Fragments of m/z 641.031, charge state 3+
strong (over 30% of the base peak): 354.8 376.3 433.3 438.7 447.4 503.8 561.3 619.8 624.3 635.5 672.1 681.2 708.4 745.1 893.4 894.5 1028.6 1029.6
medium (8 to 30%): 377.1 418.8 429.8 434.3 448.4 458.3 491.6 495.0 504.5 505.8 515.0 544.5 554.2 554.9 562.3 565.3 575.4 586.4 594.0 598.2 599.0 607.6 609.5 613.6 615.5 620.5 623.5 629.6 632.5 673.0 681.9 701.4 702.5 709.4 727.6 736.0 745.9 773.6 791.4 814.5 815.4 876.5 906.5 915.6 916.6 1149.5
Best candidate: LDK(+229.16)DLTIGQM(+15.99)QGK(+229.16)
How sure: 0.99
PTMs: a TMT 6/10/11-plex tag on K3, oxidation on M10 and a TMT 6/10/11-plex tag on K13
Calculated monoisotopic mass: 1920.0756 Da
Matched intensity: 51%
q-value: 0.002
Protein match: Protein phosphatase methylesterase 1 (PPME1, Q9Y570)
Neutral mass: 1920.071 Da
Order not fixed by the main ion series: L1-K3
Labelled peaks: 433.3 is y_2; 561.3 is y_3; 1028.6 is b_7; 447.4 is y_6++; 745.1 is b_11++; 376.3 is y_1; 893.4 is y_6; 681.2 is b_10++; 354.8 is y_4++; 503.8 is y_7++; 708.4 is y_4; 915.6 is b_6; 434.3 is y_2 M+1; 562.3 is y_3 M+1; 607.6 is b_9++; 736.0 is b_11-H2O++; 505.8 is b_7-H2O++; 814.5 is b_5; 709.4 is y_4 M+1; 586.4 is b_3; 515.0 is b_7++; 458.3 is b_6++; 377.1 is y_1 M+1; 701.4 is b_4; 815.4 is b_5 M+1; 773.6 is b_12++; 418.8 is y_5++; 554.2 is y_8++; 876.5 is y_6-NH3

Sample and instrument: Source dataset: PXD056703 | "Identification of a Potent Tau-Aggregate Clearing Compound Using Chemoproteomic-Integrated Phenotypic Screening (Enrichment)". Material from Homo sapiens was analysed. Recorded for this sample: strain: SH-SY5Y; material: cell lysate; extract: streptavidin enrichment of probe-labelled proteins. The proteins had been digested by trypsin. These are CID spectra acquired on Orbitrap Fusion Lumos. Fragment tolerance: 0.5 m/z.